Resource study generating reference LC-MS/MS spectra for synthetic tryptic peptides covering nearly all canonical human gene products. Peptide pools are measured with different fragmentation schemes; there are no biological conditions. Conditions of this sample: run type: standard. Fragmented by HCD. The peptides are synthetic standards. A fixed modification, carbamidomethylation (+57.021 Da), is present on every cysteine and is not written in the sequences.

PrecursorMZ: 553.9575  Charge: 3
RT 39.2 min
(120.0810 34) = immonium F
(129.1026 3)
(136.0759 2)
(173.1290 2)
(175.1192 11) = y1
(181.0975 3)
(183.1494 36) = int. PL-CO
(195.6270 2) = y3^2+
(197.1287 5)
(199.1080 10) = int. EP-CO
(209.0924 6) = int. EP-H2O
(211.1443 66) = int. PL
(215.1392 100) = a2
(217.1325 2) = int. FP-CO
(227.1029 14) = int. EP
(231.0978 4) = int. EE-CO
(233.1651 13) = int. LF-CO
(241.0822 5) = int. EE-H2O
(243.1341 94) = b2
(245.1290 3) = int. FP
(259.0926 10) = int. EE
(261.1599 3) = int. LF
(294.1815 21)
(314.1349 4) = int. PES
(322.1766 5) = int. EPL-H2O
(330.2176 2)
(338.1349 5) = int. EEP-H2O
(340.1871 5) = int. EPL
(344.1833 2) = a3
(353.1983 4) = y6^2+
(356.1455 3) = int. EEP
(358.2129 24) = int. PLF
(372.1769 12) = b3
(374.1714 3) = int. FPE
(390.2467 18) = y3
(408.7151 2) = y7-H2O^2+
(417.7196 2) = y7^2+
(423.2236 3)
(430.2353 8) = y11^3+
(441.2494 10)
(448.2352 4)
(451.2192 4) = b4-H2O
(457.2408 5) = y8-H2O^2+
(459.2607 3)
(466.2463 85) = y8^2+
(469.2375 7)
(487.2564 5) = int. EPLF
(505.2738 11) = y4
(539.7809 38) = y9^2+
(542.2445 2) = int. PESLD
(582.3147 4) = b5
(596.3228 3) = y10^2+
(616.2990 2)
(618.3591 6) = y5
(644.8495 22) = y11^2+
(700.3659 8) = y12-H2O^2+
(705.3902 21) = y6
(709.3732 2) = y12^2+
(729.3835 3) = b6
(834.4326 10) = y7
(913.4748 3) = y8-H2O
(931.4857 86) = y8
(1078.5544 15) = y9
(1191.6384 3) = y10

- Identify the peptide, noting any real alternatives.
  LEEPLFPESLDSKR (very strong)